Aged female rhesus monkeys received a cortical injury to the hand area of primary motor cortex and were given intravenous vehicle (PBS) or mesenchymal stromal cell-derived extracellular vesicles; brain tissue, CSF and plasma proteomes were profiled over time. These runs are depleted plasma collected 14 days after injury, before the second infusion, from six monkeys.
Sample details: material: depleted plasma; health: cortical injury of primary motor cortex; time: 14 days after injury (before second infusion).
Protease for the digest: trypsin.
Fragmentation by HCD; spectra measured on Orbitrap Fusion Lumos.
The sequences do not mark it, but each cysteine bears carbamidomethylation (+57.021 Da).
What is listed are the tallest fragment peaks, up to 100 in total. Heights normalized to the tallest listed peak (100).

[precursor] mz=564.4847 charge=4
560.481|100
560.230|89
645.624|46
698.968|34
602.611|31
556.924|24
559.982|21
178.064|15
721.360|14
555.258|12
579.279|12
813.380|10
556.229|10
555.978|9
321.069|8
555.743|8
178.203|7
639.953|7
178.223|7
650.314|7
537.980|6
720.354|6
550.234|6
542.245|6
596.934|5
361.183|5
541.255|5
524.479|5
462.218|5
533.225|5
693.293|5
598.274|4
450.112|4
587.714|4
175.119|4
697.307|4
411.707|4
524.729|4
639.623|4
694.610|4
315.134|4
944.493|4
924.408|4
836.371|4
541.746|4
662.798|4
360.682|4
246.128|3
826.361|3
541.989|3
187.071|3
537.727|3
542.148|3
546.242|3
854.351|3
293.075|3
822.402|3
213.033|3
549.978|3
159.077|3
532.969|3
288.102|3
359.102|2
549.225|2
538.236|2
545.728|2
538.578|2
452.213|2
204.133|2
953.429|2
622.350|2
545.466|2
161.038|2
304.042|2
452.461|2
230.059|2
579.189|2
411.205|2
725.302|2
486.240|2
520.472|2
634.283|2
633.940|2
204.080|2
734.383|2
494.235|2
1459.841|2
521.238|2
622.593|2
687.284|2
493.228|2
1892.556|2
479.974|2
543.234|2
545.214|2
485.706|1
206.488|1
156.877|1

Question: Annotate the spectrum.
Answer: precursor-NH3⁴⁺ M+1 at 560.481; precursor-NH3⁴⁺ at 560.230; y15³⁺ at 645.624; y16³⁺ at 698.968; y14³⁺ at 602.611; y13³⁺ at 556.924; precursor-H2O⁴⁺ at 559.982; b2 at 321.069; y4 at 550.234; y8²⁺ at 541.255; y16⁴⁺ at 524.479; y9²⁺ at 598.274; b3 at 450.112; b9²⁺ at 587.714; y1 at 175.119; y5 at 697.307; y16⁴⁺ M+1 at 524.729; y10²⁺ at 662.798; y13-NH3²⁺ at 826.361; a2 at 293.075; y11³⁺ at 494.235

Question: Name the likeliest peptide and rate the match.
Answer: CCEHGMRENPMRFSCQR 0.99